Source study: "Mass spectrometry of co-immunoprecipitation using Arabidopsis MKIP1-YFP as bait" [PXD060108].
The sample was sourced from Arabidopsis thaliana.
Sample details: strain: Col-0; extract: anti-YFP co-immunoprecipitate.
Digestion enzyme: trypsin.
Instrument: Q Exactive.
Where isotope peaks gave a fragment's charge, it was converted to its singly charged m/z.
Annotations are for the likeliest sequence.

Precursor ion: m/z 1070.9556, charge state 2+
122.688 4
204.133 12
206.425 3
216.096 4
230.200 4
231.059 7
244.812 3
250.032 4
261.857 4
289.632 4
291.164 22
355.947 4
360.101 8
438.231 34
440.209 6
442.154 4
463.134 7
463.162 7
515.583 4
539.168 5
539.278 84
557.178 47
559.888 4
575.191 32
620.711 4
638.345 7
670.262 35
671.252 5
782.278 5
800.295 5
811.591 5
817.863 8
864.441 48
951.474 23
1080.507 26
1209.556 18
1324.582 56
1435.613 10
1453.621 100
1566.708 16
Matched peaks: 204.133 is y2+ +GK, 291.164 is y3+ +S, 438.231 is y4+ +F, 539.278 is y5+ +T, 638.345 is y6+ +V, 864.441 is y8+ +PE, 951.474 is y9+ +S, 1080.507 is y10+ +E, 1209.556 is y11+ +E, 1324.582 is y12+ +D, 1453.621 is y13+ +E, 1566.708 is y14+ +I, 231.059 is b2+ +DD, 360.101 is b3+ +E, 575.191 is b5+ +NT, 1435.613 is y13-H2O+, 557.178 is b5-H2O+, 670.262 is b6-H2O+, 671.252 is b6-NH3+, 800.295 is b7-NH3+, 216.096 is internal-NT
Shortlist:
1. DDENTIEDEESPEVTFSGK	0.99
PTMs: none
Chemical formula: C88H133N21O41
Calculated monoisotopic mass: 2139.8968 Da
Mass error: -0.1 ppm
Bond coverage: 14 of 18
Precursor neutral mass: 2139.897 Da